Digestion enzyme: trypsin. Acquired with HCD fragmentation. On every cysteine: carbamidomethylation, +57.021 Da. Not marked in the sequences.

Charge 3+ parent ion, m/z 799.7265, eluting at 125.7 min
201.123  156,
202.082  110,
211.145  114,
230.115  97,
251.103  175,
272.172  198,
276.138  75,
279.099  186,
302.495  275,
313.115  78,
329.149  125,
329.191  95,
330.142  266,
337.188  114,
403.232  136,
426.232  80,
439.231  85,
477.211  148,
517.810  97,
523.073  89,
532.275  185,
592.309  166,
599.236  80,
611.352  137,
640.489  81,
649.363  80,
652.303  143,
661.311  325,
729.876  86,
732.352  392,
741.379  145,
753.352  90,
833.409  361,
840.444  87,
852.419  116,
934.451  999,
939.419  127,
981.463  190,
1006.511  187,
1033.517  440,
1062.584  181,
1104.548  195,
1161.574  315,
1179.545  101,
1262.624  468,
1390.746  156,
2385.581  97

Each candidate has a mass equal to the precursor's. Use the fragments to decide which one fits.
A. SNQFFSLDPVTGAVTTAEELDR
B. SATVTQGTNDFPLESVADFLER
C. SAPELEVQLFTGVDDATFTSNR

Answer: A

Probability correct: 0.99
Peak assignments: 201.123 internal SL, 202.082 b2, 230.115 internal TGA, 313.115 b3-NH3, 330.142 b3, 403.232 y3, 426.232 internal PVTGA, 477.211 b4, 532.275 y4, 661.311 y5, 729.876 y14++, 732.352 y6, 833.409 y7, 934.451 y8, 939.419 b8, 1033.517 y9, 1104.548 y10, 1161.574 y11, 1262.624 y12